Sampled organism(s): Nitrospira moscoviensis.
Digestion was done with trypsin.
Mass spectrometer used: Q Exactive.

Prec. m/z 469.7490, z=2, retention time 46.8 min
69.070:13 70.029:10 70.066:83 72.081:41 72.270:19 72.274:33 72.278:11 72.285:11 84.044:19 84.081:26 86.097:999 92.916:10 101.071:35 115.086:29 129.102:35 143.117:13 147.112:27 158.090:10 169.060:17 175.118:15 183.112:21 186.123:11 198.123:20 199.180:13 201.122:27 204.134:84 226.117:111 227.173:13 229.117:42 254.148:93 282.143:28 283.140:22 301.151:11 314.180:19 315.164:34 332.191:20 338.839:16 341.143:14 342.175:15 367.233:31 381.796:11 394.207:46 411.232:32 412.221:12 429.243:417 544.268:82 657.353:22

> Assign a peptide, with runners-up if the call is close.
1) [Gln->pyro-Glu]-QGILDPQGK (confidence 99%)

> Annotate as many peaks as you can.
y1	147.11
y2	204.13
y3	332.19
y4	429.24
y5	544.27
y6	657.35
b2	169.06
b3	282.14
y1-H2O	129.10
y2-H2O	186.12
y3-H2O	314.18
y3-NH3	315.16
y4-H2O	411.23
y4-NH3	412.22
a1	84.04
a3	254.15
internal-PQ-CO	198.12
internal-IL-CO	199.18
internal-LD-CO	201.12
internal-PQ	226.12
internal-IL	227.17
internal-LD	229.12
internal-PQG	283.14
internal-DPQ	341.14
immonium P	70.07
immonium K-NH3	84.08
immonium L/I	86.10
immonium Q	101.07